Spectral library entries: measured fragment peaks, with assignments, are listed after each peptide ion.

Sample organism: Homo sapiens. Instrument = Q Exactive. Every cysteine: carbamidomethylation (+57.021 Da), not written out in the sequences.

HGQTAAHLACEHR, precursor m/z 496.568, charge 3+
110.072:100.0 "imm. H"
120.081:6.7
129.102:47.7
136.076:13.4
147.112:5.8
166.061:11.1
175.119:22.6 "y1+"
195.087:6.8 "b2+"
220.108:5.2
223.155:5.3 "HL-CO internal"
237.135:10.7
240.134:6.1
251.150:9.2 "HL internal"
283.144:19.0
312.178:11.6 "y2+"
338.170:12.8
341.193:36.3
352.167:27.5 "b7++"
408.710:5.4 "b8++"
439.218:6.9
458.206:9.3
461.718:5.2 "y7++"
464.210:18.6
466.215:6.0
473.172:6.7
481.613:7.6
491.233:6.1
528.117:5.3
566.268:19.5 "b6+"
601.254:7.1 "y4+"
614.807:8.0
615.308:9.3
627.281:14.6
672.285:22.4 "y5+"
681.379:27.8
703.326:5.5 "b7+"
725.412:8.8
740.368:6.9
785.376:15.7 "y6+"
852.363:18.2
Assignment confidence: almost certain

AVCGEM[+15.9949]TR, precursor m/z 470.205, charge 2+
70.066:3.0
71.425:6.9
72.081:47.8 "imm. V"
74.061:5.8 "imm. T"
84.081:24.3
86.097:9.0
110.072:8.1
120.081:8.2
129.102:34.8
130.086:10.2
133.043:42.6 "imm. C(cam)"
136.076:3.5
143.118:100.0 "a2+"
147.113:16.1
171.113:25.1 "b2+"
175.119:7.1 "y1+"
201.034:3.3
212.140:3.1
218.059:4.1 "CG internal"
218.150:8.1
276.167:4.7 "y2+"
331.144:3.3 "b3+"
344.149:4.3
353.153:6.0 "y6-CH4SO++"
359.205:4.1 "y3-CH4SO+"
376.147:7.7 "y6-H2O++"
376.643:6.2 "y6-NH3++"
385.152:26.7 "y6++"
423.202:5.5 "y3+"
430.221:7.4
438.734:7.8
460.695:6.5
545.268:16.6 "y5-CH4SO+"
550.298:3.3
552.245:6.2 "y4+"
576.246:3.4
609.266:29.0 "y5+"
665.327:11.1
705.298:39.1 "y6-CH4SO+"
769.297:33.4 "y6+"
Assignment confidence: almost certain

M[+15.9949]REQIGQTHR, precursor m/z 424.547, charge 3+
101.071:26.1 "imm. Q"
110.072:39.7 "imm. H"
129.102:94.1
130.087:13.0
155.070:32.7
158.964:100.0
175.119:60.4 "y1+"
183.149:37.0
186.087:12.0
211.660:15.5
240.171:13.4
267.129:22.6
281.125:13.8 "b4++"
281.629:14.6
282.137:16.1
299.657:21.8 "y5++"
304.162:74.2
312.177:19.4 "y2+"
315.156:17.9
330.917:19.5
348.926:63.6
413.225:39.4 "y3+"
420.725:16.7
433.189:15.4 "b3+"
442.884:11.8
450.214:14.1
480.907:53.5
497.245:22.9 "b4-CH4SO+"
517.933:14.2
538.272:18.6
541.283:29.0 "y4+"
561.245:95.1 "b4+"
581.279:33.7 "y5-NH3+"
598.306:97.2 "y5+"
615.789:75.3
667.350:13.2 "b6-CH4SO+"
672.328:41.4
674.319:12.7
720.855:28.6
928.413:12.1
Assignment confidence: almost certain

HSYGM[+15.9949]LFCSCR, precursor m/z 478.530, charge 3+
110.071:20.1 "imm. H"
120.081:100.0 "imm. F"
129.102:16.1
130.086:12.1
131.081:14.7
133.043:7.3 "imm. C(cam)"
136.075:16.1 "imm. Y"
141.102:16.9
147.112:18.5
159.076:5.5
159.091:4.8
169.097:11.9
171.149:10.3
175.119:11.5 "y1+"
191.117:8.4
219.112:8.1
225.098:5.9 "b2+"
250.616:5.4
296.612:10.0 "b5++"
307.157:7.9
335.148:4.9 "y2+"
422.179:17.5 "y3+"
445.182:23.6 "b4+"
561.280:4.8
565.184:5.0 "y4-NH3+"
582.211:60.9 "y4+"
584.210:5.2
592.217:33.2 "b5+"
625.277:5.8
633.340:8.0
633.834:8.1
649.323:4.8
668.851:14.1
677.303:8.4 "a6+"
705.300:16.1 "b6+"
729.278:20.5 "y5+"
755.368:6.1
756.377:14.6
796.388:9.6
1006.469:5.3
Assignment confidence: almost certain